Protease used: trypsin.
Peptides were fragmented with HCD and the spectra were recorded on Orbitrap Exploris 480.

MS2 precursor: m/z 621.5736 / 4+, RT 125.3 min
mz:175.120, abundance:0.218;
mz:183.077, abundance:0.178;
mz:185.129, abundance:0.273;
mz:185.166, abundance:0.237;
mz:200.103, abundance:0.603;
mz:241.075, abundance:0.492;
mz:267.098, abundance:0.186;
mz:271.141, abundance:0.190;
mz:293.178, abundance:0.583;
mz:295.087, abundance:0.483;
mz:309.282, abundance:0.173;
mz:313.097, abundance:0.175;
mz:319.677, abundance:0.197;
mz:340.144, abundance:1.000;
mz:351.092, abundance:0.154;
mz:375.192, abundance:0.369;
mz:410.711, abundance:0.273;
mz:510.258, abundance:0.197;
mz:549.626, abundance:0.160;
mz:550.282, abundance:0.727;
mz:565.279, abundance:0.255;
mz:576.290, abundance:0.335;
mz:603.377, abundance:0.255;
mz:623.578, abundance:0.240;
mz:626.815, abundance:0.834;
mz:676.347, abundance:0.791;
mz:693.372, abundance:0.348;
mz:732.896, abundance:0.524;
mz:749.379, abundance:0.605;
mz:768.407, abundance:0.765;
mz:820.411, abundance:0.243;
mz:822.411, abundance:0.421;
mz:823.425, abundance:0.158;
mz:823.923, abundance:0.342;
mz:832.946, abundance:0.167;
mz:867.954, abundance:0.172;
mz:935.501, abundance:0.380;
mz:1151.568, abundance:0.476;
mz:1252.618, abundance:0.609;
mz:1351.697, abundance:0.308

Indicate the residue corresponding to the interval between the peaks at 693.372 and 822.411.
Taking the difference yields 129.039, in agreement with glutamate (E), residue mass 129.043.

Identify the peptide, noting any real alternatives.
CHVPLAQAQALVTSELEKFQDR
ID confidence: 0.99

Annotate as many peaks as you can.
175.120	y1
565.279	y4
693.372	y5
822.411	y6
935.501	y7
1151.568	y9
576.290	y9^2
1252.618	y10
626.815	y10^2
1351.697	y11
676.347	y11^2
732.896	y12^2
768.407	y13^2
867.954	y15^2
241.075	b2
340.144	b3
550.282	b5
749.379	b7
375.192	b7^2
820.411	b8
410.711	b8^2
510.258	b10^2
823.425	y14-18^2
823.923	y14-17^2
185.129	internal-LA
200.103	internal-AQ
271.141	internal-AQA